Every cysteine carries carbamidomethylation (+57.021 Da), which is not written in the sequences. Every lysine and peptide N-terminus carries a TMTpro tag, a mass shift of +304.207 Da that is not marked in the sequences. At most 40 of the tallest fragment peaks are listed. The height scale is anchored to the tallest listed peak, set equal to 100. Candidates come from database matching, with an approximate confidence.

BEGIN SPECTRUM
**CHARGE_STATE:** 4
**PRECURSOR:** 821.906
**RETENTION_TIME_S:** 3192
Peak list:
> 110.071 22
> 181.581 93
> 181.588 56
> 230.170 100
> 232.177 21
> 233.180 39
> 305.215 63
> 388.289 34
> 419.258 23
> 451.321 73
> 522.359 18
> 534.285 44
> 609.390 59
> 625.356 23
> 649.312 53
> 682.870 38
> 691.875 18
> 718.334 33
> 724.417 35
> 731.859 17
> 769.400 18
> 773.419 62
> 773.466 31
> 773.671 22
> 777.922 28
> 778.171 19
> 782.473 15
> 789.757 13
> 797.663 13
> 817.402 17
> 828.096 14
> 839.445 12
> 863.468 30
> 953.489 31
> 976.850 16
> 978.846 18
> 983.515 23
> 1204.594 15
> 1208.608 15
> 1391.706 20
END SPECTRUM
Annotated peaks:
ion	m/z
whole tag	305.22
b1	419.26
y1	451.32
y2	522.36
b2	534.29
y3	609.39
b6-H3PO4++	625.36
b3	649.31
b4-H3PO4	718.33
y4	724.42
y5	839.45
y11-H3PO4++	863.47
y6	953.49
Candidate: NDDS[Phospho]VKNGDS[Phospho]VKNDDSAK [0.99]
Share of listed intensity explained: 38%
Bonds covered: 9 of 17
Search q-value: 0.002
Species: Plasmodium falciparum
Measured neutral mass: 3283.595 Da

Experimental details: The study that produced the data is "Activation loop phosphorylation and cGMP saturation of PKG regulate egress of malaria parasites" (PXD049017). The sample is from Plasmodium falciparum 3D7. The sample: strain: 3D7; material: schizonts; treatment: compound 2 for 2 h then washout for 15 min; extract: phosphopeptides (SMOAC TiO2 and Fe-NTA), high pH reversed-phase fraction; tmt mix: PKG-GFP control, pkg T695A and pkg T695E lines (rapamycin treated), 3 biological x 2 technical replicates; fraction: 4. Protease used: trypsin. Data were collected with HCD fragmentation on Orbitrap Eclipse.